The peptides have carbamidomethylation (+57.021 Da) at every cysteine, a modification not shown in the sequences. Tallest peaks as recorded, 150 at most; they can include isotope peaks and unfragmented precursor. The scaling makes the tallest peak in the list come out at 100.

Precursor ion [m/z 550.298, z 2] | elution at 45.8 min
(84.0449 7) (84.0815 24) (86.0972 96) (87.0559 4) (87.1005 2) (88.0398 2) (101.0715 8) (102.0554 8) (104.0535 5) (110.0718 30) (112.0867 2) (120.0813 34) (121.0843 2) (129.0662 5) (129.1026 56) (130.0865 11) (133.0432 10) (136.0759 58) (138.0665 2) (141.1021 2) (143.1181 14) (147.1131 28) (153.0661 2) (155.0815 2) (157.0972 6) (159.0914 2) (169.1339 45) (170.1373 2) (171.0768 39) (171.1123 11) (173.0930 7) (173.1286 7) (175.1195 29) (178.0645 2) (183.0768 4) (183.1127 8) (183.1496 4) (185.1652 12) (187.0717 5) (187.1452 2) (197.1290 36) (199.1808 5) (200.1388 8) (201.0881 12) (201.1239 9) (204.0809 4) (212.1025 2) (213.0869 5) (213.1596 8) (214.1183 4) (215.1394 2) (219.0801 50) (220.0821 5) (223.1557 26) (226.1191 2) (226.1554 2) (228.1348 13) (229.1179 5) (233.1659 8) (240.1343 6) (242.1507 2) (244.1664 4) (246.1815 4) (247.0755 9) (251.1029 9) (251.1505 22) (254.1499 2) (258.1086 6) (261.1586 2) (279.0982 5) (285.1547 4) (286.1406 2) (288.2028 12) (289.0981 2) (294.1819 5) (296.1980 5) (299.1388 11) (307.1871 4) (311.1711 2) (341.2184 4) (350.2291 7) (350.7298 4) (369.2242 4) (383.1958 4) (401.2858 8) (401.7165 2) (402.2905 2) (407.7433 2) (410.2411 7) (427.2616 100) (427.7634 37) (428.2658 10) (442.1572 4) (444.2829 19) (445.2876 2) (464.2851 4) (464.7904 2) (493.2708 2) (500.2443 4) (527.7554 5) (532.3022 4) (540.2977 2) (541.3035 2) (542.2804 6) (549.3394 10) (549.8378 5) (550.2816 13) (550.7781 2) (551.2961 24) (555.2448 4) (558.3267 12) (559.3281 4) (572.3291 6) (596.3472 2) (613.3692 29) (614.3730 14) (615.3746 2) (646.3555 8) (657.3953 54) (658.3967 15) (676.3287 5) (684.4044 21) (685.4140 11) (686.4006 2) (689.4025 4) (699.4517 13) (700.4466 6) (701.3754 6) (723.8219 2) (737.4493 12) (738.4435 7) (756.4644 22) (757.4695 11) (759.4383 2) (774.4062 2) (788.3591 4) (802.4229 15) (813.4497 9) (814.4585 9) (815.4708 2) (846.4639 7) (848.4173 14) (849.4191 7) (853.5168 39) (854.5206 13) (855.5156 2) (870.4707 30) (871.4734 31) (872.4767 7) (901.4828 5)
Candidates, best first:
* DMPVVNPTVK - 90%
Theoretical neutral mass: 1098.5743 Da
Intensity explained: 32%
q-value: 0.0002
Neutral mass: 1098.581 Da
Order taken from the database: D1-M2, P7-T8
Interpreted peaks: y_8^2+ at 427.2616, y_1-H2O at 129.1026, y_6 at 657.3953, a_2 at 219.0801, y_8 at 853.5168, y_8^2+ isotope at 427.7634, y_1 at 147.1131, imm. K-NH3 at 84.0815, y_7 at 756.4644, y_4 at 444.2829, y_6 isotope at 658.3967, y_8 isotope at 854.5206, y_5 at 558.3267, y_7 isotope at 757.4695, y_1-NH3 at 130.0865, y_8^2+ 2nd isotope at 428.2658, b_2 at 247.0755, internal PVVN at 410.2411, a_2 isotope at 220.0821, imm. M at 104.0535, internal PVV at 296.1980, imm. N at 87.0559, y_5 isotope at 559.3281, y_2 at 246.1815, y_4 isotope at 445.2876, a_1 at 88.0398, internal VNP at 311.1711
Probable second peptide in the scan: AGVGEAPDIIR, 2+, precursor 549.30. Ions: b_2 at 129.0662, y_1 at 175.1195, b_3 at 228.1348, b_4 at 285.1547, y_2 at 288.2028, y_3 at 401.2858, y_5 at 613.3692, y_6 at 684.4044, y_7 at 813.4497, y_8 at 870.4707

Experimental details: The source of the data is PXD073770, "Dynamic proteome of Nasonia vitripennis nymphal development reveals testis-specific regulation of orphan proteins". Sample: Nasonia vitripennis. Enzyme: trypsin. The data come from Q Exactive HF.